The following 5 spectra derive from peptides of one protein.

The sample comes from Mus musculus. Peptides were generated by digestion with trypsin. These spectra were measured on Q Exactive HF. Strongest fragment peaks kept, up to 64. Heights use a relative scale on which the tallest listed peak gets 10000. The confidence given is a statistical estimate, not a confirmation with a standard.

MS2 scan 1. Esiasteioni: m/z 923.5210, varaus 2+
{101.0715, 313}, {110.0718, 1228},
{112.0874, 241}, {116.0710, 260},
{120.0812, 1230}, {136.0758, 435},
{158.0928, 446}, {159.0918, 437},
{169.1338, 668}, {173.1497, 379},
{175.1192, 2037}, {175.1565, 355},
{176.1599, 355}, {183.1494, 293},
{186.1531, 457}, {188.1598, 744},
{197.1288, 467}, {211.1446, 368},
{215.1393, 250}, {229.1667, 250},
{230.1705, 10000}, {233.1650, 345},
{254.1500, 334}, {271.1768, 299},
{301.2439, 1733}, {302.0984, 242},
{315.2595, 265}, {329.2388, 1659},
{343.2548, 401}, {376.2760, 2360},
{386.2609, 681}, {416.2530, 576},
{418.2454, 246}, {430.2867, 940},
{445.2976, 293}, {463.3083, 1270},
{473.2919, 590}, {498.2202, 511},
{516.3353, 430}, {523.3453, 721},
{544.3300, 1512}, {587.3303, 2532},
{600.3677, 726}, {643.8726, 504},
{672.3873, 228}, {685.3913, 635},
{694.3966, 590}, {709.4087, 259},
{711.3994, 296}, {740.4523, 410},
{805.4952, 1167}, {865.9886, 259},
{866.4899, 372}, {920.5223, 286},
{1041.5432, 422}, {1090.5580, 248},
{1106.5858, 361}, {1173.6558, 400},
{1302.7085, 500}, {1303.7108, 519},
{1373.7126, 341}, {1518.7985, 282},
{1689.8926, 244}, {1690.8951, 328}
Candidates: {"(tmt)-VTNPVGEDVASIFLR": "secure, 99%"}
Fragment matches: 175.1192 is y1 | 805.4952 is y7 | 920.5223 is y8 | 1106.5858 is y10 | 1302.7085 is y12 | 329.2388 is b1 | 430.2867 is b2 | 544.3300 is b3 | 740.4523 is b5 | 1041.5432 is b8 | 158.0928 is y1-NH3 | 271.1768 is y2-NH3 | 418.2454 is y3-NH3 | 301.2439 is a1 | 516.3353 is a3 | 254.1500 is int. PVG | 302.0984 is int. GED | 498.2202 is int. PVGED | 112.0874 is R-NH3 immonium | 120.0812 is F immonium | 230.1705 is tag ion | 1303.7108 is y12 13C

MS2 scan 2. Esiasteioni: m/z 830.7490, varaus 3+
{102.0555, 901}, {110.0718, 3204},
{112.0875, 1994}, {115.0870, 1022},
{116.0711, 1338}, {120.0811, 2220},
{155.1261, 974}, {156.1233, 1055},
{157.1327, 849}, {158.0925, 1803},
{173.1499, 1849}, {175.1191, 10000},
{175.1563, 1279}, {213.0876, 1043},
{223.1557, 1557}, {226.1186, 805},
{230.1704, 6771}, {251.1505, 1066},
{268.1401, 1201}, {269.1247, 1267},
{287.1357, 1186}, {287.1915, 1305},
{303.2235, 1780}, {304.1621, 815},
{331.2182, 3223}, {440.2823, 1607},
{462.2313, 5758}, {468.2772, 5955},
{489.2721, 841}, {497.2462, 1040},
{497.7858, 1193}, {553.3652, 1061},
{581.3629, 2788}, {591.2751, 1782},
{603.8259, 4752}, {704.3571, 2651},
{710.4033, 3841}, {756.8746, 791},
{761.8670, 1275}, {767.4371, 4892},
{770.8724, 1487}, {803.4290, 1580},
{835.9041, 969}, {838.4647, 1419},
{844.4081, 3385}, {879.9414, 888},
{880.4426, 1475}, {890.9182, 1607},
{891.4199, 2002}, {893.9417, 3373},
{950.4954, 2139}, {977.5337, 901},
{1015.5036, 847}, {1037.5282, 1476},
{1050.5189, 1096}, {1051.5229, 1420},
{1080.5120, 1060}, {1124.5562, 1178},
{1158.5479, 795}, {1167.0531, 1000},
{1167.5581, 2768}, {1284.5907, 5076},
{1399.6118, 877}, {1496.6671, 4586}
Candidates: {"(tmt)-THIEQRPDC(cam)SSFVIESAER": "secure, 99%"}
Fragment matches: 175.1191 is y1 | 304.1621 is y2 | 462.2313 is y4 | 591.2751 is y5 | 704.3571 is y6 | 803.4290 is y7 | 950.4954 is y8 | 1037.5282 is y9 | 1124.5562 is y10 | 1284.5907 is y11 | 1399.6118 is y12 | 1496.6671 is y13 | 890.9182 is y15++ | 1080.5120 is y18++ | 331.2182 is b1 | 468.2772 is b2 | 581.3629 is b3 | 710.4033 is b4 | 838.4647 is b5 | 497.7858 is b6++ | 603.8259 is b8++ | 770.8724 is b11++ | 844.4081 is b12++ | 893.9417 is b13++ | 158.0925 is y1-NH3 | 287.1357 is y2-NH3 | 977.5337 is b6-NH3 | 489.2721 is b6-NH3++ | 761.8670 is b11-H2O++ | 303.2235 is a1 | 440.2823 is a2 | 553.3652 is a3 | 213.0876 is int. PD | 223.1557 is int. HI-CO | 251.1505 is int. HI | 497.2462 is int. QRPD | 102.0555 is E immonium | 110.0718 is H immonium | 112.0875 is R-NH3 immonium | 120.0811 is F immonium | 230.1704 is tag ion | 891.4199 is y15++ 13C

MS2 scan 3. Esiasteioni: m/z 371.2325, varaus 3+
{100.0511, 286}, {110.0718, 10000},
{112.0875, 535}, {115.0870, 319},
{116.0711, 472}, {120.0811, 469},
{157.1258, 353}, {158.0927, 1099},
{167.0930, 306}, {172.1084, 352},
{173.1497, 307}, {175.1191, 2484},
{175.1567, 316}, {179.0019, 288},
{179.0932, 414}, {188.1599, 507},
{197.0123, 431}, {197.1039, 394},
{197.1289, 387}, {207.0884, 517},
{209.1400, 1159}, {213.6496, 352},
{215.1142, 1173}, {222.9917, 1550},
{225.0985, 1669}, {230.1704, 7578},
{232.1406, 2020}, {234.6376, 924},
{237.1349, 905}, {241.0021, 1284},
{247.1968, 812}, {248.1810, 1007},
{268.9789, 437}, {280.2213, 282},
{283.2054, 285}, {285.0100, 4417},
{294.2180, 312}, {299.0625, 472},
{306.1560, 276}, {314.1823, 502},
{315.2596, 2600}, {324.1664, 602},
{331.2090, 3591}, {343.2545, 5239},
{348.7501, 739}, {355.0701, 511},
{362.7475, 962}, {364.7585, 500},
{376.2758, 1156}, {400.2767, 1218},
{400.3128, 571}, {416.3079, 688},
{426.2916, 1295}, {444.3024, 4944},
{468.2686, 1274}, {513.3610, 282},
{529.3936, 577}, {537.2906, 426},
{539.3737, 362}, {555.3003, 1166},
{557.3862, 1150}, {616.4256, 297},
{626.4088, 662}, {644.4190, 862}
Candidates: {"(tmt)-ITISHVGR": "secure, 99%"}
Fragment matches: 175.1191 is y1 | 232.1406 is y2 | 331.2090 is y3 | 468.2686 is y4 | 234.6376 is y4++ | 555.3003 is y5 | 343.2545 is b1 | 444.3024 is b2 | 557.3862 is b3 | 644.4190 is b4 | 158.0927 is y1-NH3 | 215.1142 is y2-NH3 | 314.1823 is y3-NH3 | 537.2906 is y5-H2O | 426.2916 is b2-H2O | 539.3737 is b3-H2O | 626.4088 is b4-H2O | 315.2596 is a1 | 416.3079 is a2 | 529.3936 is a3 | 616.4256 is a4 | 197.1039 is int. SH-CO | 207.0884 is int. SH-H2O | 209.1400 is int. HV-CO | 225.0985 is int. SH | 237.1349 is int. HV | 306.1560 is int. SHV-H2O | 324.1664 is int. SHV | 110.0718 is H immonium | 112.0875 is R-NH3 immonium | 230.1704 is tag ion

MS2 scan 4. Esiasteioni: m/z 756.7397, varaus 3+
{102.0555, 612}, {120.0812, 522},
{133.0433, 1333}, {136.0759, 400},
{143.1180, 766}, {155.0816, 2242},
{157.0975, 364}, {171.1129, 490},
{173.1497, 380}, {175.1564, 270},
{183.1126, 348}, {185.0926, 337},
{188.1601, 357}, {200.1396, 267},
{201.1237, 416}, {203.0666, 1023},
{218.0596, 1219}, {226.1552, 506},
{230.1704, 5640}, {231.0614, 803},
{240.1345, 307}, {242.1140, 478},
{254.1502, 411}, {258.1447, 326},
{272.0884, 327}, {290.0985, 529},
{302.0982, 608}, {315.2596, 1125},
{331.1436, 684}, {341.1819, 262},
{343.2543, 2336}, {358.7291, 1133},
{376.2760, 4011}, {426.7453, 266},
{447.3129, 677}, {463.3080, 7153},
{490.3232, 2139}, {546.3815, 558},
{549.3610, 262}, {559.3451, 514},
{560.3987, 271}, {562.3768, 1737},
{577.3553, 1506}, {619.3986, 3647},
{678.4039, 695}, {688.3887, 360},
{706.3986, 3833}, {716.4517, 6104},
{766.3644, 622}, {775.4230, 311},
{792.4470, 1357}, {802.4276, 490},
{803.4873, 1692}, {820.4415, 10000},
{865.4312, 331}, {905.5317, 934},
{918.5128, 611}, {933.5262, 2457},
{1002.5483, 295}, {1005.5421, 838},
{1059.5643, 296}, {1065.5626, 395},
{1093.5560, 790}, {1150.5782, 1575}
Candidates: {"(tmt)-IFSENIC(cam)GLSDSPGVSK(tmt)": "secure, 99%"}
Fragment matches: 376.2760 is y1 | 463.3080 is y2 | 562.3768 is y3 | 619.3986 is y4 | 716.4517 is y5 | 358.7291 is y5++ | 803.4873 is y6 | 918.5128 is y7 | 1005.5421 is y8 | 343.2543 is b1 | 490.3232 is b2 | 577.3553 is b3 | 706.3986 is b4 | 820.4415 is b5 | 933.5262 is b6 | 1093.5560 is b7 | 1150.5782 is b8 | 559.3451 is b3-H2O | 688.3887 is b4-H2O | 802.4276 is b5-H2O | 315.2596 is a1 | 549.3610 is a3 | 678.4039 is a4 | 792.4470 is a5 | 905.5317 is a6 | 1065.5626 is a7 | 143.1180 is int. GL-CO | 155.0816 is int. PG | 157.0975 is int. GV | 171.1129 is int. GL | 183.1126 is int. LS-H2O | 185.0926 is int. SP | 201.1237 is int. LS | 203.0666 is int. SD | 218.0596 is int. C(cam)G | 240.1345 is int. GLS-H2O | 242.1140 is int. SPG | 254.1502 is int. PGV | 258.1447 is int. GLS | 272.0884 is int. SDS-H2O | 290.0985 is int. SDS | 331.1436 is int. IC(cam)G | 341.1819 is int. SPGV | 102.0555 is E immonium | 120.0812 is F immonium | 133.0433 is C(cam) immonium | 230.1704 is tag ion

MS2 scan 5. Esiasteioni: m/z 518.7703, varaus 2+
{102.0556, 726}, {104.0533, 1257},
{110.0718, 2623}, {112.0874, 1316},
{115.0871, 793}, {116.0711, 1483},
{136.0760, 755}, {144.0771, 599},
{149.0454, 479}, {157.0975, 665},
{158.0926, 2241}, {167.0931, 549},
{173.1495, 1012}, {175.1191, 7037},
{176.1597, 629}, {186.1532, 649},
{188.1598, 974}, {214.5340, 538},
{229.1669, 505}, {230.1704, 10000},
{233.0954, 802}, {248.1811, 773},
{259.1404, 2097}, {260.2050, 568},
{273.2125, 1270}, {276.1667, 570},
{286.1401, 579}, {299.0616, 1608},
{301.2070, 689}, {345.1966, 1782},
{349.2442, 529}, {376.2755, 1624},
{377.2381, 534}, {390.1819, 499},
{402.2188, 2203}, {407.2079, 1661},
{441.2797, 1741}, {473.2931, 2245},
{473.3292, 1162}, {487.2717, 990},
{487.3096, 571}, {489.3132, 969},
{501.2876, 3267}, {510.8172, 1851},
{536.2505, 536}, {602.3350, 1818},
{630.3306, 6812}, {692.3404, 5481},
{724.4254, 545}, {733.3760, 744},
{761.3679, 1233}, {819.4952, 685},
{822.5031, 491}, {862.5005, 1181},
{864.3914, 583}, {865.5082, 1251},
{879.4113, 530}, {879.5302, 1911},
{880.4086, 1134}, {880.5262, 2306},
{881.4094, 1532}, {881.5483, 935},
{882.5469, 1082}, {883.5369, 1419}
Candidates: {"(tmt)-DGVEMTR": "secure, 99%"}
Fragment matches: 175.1191 is y1 | 276.1667 is y2 | 407.2079 is y3 | 536.2505 is y4 | 692.3404 is y6 | 345.1966 is b1 | 402.2188 is b2 | 501.2876 is b3 | 630.3306 is b4 | 761.3679 is b5 | 158.0926 is y1-NH3 | 259.1404 is y2-NH3 | 390.1819 is y3-NH3 | 473.2931 is a3 | 602.3350 is a4 | 733.3760 is a5 | 286.1401 is int. GVE | 102.0556 is E immonium | 104.0533 is M immonium | 112.0874 is R-NH3 immonium | 230.1704 is tag ion

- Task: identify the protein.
  Myosin-binding protein C, fast-type (Mybpc2, Q5XKE0).

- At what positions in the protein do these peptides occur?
  DGVEMTR (376-382), ITISHVGR (479-486), THIEQRPDCSSFVIESAER (587-605), VTNPVGEDVASIFLR (615-629), IFSENICGLSDSPGVSK (1001-1017).

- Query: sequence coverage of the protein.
  In residues: 66 of 1136, or 6%.